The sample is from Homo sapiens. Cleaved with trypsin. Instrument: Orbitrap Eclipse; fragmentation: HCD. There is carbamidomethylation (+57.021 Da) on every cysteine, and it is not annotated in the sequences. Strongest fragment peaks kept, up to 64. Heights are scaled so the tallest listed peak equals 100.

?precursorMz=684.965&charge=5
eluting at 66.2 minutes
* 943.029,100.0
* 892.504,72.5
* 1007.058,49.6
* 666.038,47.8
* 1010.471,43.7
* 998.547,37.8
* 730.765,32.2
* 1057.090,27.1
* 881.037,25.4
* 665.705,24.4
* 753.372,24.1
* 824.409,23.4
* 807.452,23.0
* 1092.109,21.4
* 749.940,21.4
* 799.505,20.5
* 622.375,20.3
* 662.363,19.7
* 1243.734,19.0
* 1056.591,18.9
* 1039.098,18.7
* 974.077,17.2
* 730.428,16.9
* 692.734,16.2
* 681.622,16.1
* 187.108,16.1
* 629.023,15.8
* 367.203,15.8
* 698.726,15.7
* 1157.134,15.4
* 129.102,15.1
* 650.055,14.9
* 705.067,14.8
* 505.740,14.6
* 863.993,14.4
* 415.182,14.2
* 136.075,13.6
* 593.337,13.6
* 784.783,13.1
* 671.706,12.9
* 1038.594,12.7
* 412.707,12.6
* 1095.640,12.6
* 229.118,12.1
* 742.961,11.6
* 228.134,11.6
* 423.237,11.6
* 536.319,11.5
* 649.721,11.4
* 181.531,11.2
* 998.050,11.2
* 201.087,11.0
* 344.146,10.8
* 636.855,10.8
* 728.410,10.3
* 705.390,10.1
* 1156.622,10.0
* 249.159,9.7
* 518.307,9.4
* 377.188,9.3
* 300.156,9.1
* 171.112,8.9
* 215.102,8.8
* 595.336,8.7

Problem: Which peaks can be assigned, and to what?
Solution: 636.855 is y11²⁺, 749.940 is y13²⁺ +LL, 807.452 is y14²⁺ +D, 863.993 is y15²⁺ +L, 892.504 is y16²⁺ +G, 595.336 is y16³⁺, 943.029 is y17²⁺ +T, 629.023 is y17³⁺, 1007.058 is y18²⁺ +Q, 671.706 is y18³⁺, 1056.591 is y19²⁺ +V, 1092.109 is y20²⁺ +A, 728.410 is y20³⁺, 1156.622 is y21²⁺ +E, 423.237 is b4, 536.319 is b5 +L, 593.337 is b6 +G, 753.372 is b7 +C, 377.188 is b7²⁺, 824.409 is b8 +A, 412.707 is b8²⁺, 1010.471 is b10 +AD, 505.740 is b10²⁺, 998.050 is y18-H2O²⁺, 998.547 is y18-NH3²⁺, 518.307 is b5-H2O, 171.112 is internal LG, 187.108 is internal DV-CO, 201.087 is internal EA, 215.102 is internal DV, 228.134 is internal VQ, 229.118 is internal VE, 300.156 is internal VEA, 344.146 is internal DVE, 415.182 is internal ADVE, 1057.090 is y19²⁺ 13C

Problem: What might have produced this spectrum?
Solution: AHITLGCAADVEAVQTGLDLLEILRQEKGGSR
Match confidence: 99%
Alternatives: -